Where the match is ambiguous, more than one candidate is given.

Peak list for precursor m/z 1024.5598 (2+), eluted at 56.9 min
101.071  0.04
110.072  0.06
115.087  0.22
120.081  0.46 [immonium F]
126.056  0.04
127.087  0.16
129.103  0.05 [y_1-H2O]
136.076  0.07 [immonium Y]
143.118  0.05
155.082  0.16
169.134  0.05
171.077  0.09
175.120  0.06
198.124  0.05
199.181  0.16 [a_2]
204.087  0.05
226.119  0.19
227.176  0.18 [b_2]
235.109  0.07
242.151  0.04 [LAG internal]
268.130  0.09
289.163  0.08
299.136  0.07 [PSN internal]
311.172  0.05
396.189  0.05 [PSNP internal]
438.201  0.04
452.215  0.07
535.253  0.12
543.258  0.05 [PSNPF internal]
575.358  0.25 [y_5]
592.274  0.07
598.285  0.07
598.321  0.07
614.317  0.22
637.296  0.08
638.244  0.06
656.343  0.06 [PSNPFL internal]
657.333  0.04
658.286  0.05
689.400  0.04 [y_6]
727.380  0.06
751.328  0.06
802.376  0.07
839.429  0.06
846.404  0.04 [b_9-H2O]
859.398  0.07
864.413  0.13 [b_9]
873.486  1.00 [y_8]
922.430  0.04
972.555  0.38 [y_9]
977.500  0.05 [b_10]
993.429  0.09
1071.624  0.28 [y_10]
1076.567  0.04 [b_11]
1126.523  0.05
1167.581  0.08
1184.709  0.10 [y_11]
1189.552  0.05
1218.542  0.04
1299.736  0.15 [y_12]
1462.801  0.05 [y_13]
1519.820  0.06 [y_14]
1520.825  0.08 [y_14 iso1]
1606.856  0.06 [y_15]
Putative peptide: LLAGSSGYDIVVPSNPFLAK, secure
Modifications: none; Theoretical neutral mass: 2047.0990 Da; Precursor mass error: +3.0 ppm; Explained intensity: 56%; Bond coverage: 11 of 19

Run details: enzyme=trypsin. Peptides were fragmented with HCD and the spectra were recorded on Orbitrap Exploris 480.